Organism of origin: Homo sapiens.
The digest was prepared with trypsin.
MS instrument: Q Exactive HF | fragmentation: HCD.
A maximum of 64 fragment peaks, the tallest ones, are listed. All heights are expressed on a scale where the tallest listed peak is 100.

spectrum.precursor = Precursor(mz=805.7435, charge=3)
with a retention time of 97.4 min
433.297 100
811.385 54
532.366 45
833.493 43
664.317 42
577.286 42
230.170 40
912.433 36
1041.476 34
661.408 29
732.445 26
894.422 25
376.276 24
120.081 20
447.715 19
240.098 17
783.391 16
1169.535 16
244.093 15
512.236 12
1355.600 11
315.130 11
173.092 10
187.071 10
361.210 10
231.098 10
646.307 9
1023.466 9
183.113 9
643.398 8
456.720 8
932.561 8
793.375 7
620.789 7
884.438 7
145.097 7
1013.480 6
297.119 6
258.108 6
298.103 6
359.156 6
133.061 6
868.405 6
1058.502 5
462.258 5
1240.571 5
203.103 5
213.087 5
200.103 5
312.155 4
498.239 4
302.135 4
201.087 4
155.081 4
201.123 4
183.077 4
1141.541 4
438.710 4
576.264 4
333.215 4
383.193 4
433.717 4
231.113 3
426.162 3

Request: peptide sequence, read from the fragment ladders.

A neutral mass of 2414.209 Da follows from the precursor at m/z 805.7435 with charge 3+.

y ions in order from the C-terminus, measured from water plus a proton (19.018):
y1 376.276: +357.258 = K(+229.16)
y2 433.297: +57.021 = G
y3 532.366: +99.069 = V
y4 661.408: +129.042 = E
y5 732.445: +71.037 = A
y6 833.493: +101.048 = T
y7 932.561: +99.068 = V
Step from the last y ion to MH+: 1482.65 = a gap (residues unknown)

Reading the b ions from the N-terminus, with a proton (1.007) as the start:
b1 361.210: +360.203 = M with the terminal +229.16
b2 462.258: +101.048 = T
b3 577.286: +115.028 = D
b4 664.317: +87.031 = S
b5 811.385: +147.068 = F
b6 912.433: +101.048 = T
b7 1041.476: +129.043 = E
b8 1169.535: +128.059 = Q
b9 1240.571: +71.036 = A
b10 1355.600: +115.029 = D

The complement of y 932.561 lies 128.06 from b 1355.600: Q

The sequence assigned to this spectrum is [TMT6plex]-MTDSFTEQADQVTAEVGK[TMT6plex], and its computed mass is 2414.204 Da.

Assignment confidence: secure
Annotated peaks:
120.081  immonium F
145.097  int(TA-CO)
155.081  int(TA-H2O)
173.092  int(TA)
183.077  int(AE-H2O)
183.113  int(VT-H2O)
187.071  int(AD)
200.103  int(QA)
201.087  int(AE)
201.123  int(VT)
203.103  int(TE-CO)
213.087  int(TE-H2O)
230.170  cleaved tag
231.098  int(TE)
240.098  int(EQ-H2O)
244.093  int(DQ)
258.108  int(EQ)
302.135  int(TAE)
315.130  int(QAD)
333.215  a1
359.156  int(TEQ)
361.210  b1
376.276  y1
433.297  y2
462.258  b2
532.366  y3
577.286  b3
643.398  y4-H2O
646.307  b4-H2O
661.408  y4
664.317  b4
732.445  y5
783.391  a5
793.375  b5-H2O
811.385  b5
833.493  y6
884.438  a6
894.422  b6-H2O
912.433  b6
932.561  y7
1013.480  a7
1023.466  b7-H2O
1041.476  b7
1141.541  a8
1169.535  b8
1240.571  b9
1355.600  b10